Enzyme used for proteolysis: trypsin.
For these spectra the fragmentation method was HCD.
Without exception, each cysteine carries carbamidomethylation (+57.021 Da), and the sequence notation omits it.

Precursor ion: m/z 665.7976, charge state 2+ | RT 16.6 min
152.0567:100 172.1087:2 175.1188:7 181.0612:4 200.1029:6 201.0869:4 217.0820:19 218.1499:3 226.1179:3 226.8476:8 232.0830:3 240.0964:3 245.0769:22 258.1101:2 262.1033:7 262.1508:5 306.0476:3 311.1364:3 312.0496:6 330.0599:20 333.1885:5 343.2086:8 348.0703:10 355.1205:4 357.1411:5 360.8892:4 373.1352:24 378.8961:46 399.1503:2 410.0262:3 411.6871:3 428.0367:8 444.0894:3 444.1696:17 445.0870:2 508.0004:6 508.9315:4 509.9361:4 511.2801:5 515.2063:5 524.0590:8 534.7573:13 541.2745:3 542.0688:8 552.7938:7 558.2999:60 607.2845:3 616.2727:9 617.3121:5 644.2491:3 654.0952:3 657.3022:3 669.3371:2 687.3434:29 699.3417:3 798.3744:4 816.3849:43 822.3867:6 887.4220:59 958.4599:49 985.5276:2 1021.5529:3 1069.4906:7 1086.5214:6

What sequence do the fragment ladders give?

Precursor m/z 665.7976, charge 2+, neutral mass 1329.581 Da.

The y-ion series, read from the C-terminus, with a start of 19.018 (water plus a proton):
y1 175.1188: +156.1010 = R
y2 262.1508: +87.0320 = S
y3 333.1885: +71.0377 = A
y5 558.2999: +225.1114 = a gap that may be P + Q (this step gives no order)
y6 687.3434: +129.0435 = E
y7 816.3849: +129.0415 = E
y8 887.4220: +71.0371 = A
y9 958.4599: +71.0379 = A
y10 1086.5214: +128.0615 = Q
Intact peptide (MH+) less the final y ion: 244.07 = a gap that may be D + E (this step gives no order)

b series, read from the N-terminus, starting from a proton (1.007):
b2 245.0769: +244.0696 = a gap that may be D + E, or M(+15.99) + P (this step gives no order)
b3 373.1352: +128.0583 = Q
b4 444.1696: +71.0344 = A
b5 515.2063: +71.0367 = A
b6 644.2491: +129.0428 = E

That gives [244.0696]QAAEE[225.1114]ASR; these steps do not settle the rest.

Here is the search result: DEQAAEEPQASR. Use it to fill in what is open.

244.0696: DE, 244.070 by calculation
225.1114: PQ, 225.111 by calculation
Whole peptide: calculated 1329.580 Da, measured 1329.581.

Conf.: high
Identified fragments:
- 558.2999: y5
- 887.4220: y8
- 958.4599: y9
- 816.3849: y7
- 687.3434: y6
- 373.1352: b3
- 245.0769: b2
- 217.0820: a2
- 444.1696: b4
- 534.7573: y10-H2O 2+
- 175.1188: y1
- 1069.4906: y10-NH3
- 200.1029: int(QA)
- 1086.5214: y10
- 515.2063: b5
- 262.1508: y2
- 333.1885: y3
- 798.3744: y7-H2O
- 201.0869: int(AE)
- 541.2745: y5-NH3
- 240.0964: int(EQ-H2O)
- 226.1179: int(PQ)
- 644.2491: b6
- 172.1087: int(QA-CO)
- 669.3371: y6-H2O
- 258.1101: int(EQ)